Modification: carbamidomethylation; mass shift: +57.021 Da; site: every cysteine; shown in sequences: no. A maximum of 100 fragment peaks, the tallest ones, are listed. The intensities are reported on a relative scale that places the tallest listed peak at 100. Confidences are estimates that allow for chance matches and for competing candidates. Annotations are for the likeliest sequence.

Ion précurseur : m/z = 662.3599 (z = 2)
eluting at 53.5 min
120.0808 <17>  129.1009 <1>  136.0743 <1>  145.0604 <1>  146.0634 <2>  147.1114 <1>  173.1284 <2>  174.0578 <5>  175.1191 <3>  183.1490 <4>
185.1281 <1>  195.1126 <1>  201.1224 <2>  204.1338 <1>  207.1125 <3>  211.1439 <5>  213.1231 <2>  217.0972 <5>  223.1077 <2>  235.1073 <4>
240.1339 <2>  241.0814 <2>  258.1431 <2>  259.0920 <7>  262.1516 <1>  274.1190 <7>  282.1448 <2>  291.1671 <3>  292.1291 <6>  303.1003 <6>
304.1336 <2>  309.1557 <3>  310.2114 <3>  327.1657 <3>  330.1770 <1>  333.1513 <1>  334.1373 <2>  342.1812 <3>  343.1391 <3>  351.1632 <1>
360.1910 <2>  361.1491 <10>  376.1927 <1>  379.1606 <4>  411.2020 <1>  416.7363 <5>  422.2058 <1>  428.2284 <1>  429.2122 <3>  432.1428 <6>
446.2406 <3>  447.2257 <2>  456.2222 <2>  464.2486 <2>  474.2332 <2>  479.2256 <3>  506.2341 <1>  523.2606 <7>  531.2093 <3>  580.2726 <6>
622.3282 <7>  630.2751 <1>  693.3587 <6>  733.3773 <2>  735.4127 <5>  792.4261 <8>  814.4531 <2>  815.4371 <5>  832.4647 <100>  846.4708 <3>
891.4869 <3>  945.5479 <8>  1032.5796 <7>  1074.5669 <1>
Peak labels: [(120.08, "imm(F)"), (145.06, "b2"), (173.13, "int SL-28"), (175.12, "y1"), (183.15, "int LP-28"), (201.12, "int SL"), (207.11, "int SF-28"), (211.14, "int LP"), (217.10, "int SF-18"), (235.11, "int SF"), (262.15, "y2"), (274.12, "b3-18"), (292.13, "b3"), (310.21, "int PLV"), (351.16, "a4"), (361.15, "b4-18"), (376.19, "y3"), (379.16, "b4"), (416.74, "y7^2"), (474.23, "b5-18"), (506.23, "y4-17"), (523.26, "y4"), (622.33, "y5"), (735.41, "y6"), (814.45, "y7-18"), (815.44, "y7-17"), (832.46, "y7"), (945.55, "y8"), (1032.58, "y9")]
Peptide call: GSFSLPLVFNSR
Confidence in the match: very strong
Alternative assignments: none in contention
Modifications: none
Chemical formula: C61H94N16O17
Error: +5.3 ppm
Intensity explained: 66%
Bonds covered: 10 of 11
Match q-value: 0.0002
Precursor neutral mass: 1322.705 Da
Order not shown by the fragments: G1-S2

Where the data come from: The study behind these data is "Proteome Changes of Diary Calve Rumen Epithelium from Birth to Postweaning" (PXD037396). Sample: Bos taurus. Experimental condition: strain: Holstein; material: rumen epithelium. The peptides result from digestion with trypsin. Tandem mass spectra were obtained on Q Exactive HF by means of HCD fragmentation.